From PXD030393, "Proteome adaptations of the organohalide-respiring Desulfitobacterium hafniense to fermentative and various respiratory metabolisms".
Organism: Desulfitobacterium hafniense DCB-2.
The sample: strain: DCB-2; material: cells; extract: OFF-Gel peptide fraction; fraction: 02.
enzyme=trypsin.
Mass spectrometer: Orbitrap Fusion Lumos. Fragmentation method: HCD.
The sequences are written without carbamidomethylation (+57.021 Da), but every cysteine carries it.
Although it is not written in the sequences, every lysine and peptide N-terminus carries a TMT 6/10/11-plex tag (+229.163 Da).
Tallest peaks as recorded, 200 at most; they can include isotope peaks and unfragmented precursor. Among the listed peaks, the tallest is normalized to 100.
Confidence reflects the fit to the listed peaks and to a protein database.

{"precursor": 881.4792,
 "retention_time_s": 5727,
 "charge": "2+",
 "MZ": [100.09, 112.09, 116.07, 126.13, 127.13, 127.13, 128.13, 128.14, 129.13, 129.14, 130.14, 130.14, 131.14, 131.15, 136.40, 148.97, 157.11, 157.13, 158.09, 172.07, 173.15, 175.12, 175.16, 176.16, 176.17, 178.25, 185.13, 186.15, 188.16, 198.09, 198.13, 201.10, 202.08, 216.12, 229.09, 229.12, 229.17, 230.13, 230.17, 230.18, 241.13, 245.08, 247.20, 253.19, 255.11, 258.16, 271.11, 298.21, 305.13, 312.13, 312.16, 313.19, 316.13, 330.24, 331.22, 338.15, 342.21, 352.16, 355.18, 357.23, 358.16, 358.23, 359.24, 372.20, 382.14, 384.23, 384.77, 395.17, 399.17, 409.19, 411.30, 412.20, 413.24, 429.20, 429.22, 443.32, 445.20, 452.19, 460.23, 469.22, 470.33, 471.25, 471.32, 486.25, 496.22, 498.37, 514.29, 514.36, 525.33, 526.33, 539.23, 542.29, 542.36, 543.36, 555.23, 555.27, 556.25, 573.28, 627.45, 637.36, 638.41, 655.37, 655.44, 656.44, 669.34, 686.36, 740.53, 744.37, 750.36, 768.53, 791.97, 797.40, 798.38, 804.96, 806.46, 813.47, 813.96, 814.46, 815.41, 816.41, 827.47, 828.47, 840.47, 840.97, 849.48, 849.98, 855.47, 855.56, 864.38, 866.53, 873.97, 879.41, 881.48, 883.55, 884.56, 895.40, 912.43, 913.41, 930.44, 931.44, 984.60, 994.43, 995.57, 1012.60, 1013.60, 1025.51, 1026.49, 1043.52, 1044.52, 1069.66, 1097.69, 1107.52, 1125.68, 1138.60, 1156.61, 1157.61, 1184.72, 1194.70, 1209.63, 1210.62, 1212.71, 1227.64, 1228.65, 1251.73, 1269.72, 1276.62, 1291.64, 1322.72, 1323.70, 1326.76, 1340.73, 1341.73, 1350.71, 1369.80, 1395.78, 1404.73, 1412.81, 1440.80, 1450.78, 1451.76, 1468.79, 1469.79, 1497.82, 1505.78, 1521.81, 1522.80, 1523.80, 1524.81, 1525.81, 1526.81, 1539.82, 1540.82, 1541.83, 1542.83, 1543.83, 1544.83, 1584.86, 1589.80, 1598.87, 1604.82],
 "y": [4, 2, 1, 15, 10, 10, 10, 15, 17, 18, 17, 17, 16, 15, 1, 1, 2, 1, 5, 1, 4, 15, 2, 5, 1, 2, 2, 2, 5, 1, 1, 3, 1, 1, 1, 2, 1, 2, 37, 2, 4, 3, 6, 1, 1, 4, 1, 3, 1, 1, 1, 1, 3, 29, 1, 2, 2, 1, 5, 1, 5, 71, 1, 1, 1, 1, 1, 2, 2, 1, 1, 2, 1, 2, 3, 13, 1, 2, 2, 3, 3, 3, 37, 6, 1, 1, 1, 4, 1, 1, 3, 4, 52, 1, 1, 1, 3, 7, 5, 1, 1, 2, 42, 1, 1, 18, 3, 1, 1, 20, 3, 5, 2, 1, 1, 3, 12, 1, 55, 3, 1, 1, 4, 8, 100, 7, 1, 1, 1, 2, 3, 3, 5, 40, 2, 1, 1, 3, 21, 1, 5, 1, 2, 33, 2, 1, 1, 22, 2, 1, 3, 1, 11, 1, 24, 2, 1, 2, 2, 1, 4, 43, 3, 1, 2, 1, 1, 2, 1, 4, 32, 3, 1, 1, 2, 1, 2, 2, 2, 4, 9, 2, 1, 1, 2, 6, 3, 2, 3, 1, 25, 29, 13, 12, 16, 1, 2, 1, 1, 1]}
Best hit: QIALIDEISGGNM[+15.9949]R
Match confidence: 99%
Modifications: oxidation on M13
Elemental formula: C71[13C]4H129N20[15N]O25S
Error: +8.2 ppm
Explained intensity: 76%
Backbone bonds with an ion: 12 of 13
Source protein: phosphoribosylaminoimidazolesuccinocarboxamide synthase (Dhaf_0799, B8FWX6)
Protein positions: 195-208
Observed mass: 1760.944 Da
Fragment annotation:
m/z 175.12: y1
m/z 750.36: y7
m/z 879.41: y8
m/z 994.43: y9
m/z 1107.52: y10
m/z 1291.64: y12
m/z 1404.73: y13
m/z 358.23: b1
m/z 471.32: b2
m/z 542.36: b3
m/z 655.44: b4
m/z 768.53: b5
m/z 883.55: b6
m/z 1012.60: b7
m/z 1125.68: b8
m/z 1212.71: b9
m/z 1326.76: b11
m/z 1440.80: b12
m/z 157.11: y1-H2O
m/z 158.09: y1-NH3
m/z 258.16: y2-CH4SO
m/z 305.13: y2-NH3
m/z 372.20: y3-CH4SO
m/z 429.22: y4-CH4SO
m/z 486.25: y5-CH4SO
m/z 573.28: y6-CH4SO
m/z 686.36: y7-CH4SO
m/z 815.41: y8-CH4SO
m/z 930.44: y9-CH4SO
m/z 1043.52: y10-CH4SO
m/z 1156.61: y11-CH4SO
m/z 1227.64: y12-CH4SO
m/z 1340.73: y13-CH4SO
m/z 525.33: b3-NH3
m/z 638.41: b4-NH3
m/z 866.53: b6-NH3
m/z 995.57: b7-NH3
m/z 1194.70: b9-H2O
m/z 1251.73: b10-H2O
m/z 330.24: a1
m/z 443.32: a2
m/z 514.36: a3
m/z 627.45: a4
m/z 740.53: a5
m/z 855.56: a6
m/z 984.60: a7
m/z 1097.69: a8
m/z 1184.72: a9
m/z 1412.81: a12
m/z 849.48: prec-CH4SO++
m/z 881.48: prec++
m/z 202.08: SGG internal
m/z 229.09: GGN internal
m/z 298.21: IAL internal
m/z 316.13: SGGN internal
m/z 342.21: LID internal
m/z 358.16: IDE internal
m/z 411.30: IALI internal
m/z 413.24: ALID internal
m/z 445.20: DEIS internal
m/z 471.25: LIDE internal
m/z 112.09: imm R-NH3
m/z 230.17: tag ion
m/z 126.13: tag reporter
m/z 127.13: tag reporter
m/z 127.13: tag reporter
m/z 128.13: tag reporter
m/z 128.14: tag reporter
m/z 129.13: tag reporter
m/z 129.14: tag reporter
m/z 130.14: tag reporter
m/z 130.14: tag reporter
m/z 131.14: tag reporter
m/z 131.15: tag reporter
m/z 359.24: b1 iso1
m/z 543.36: b3 iso1
m/z 656.44: b4 iso1
m/z 816.41: y8-CH4SO iso1
m/z 849.98: prec-CH4SO++ iso1
m/z 884.56: b6 iso1
m/z 931.44: y9-CH4SO iso1
m/z 1013.60: b7 iso1
m/z 1044.52: y10-CH4SO iso1
m/z 1157.61: y11-CH4SO iso1
m/z 1228.65: y12-CH4SO iso1
m/z 1341.73: y13-CH4SO iso1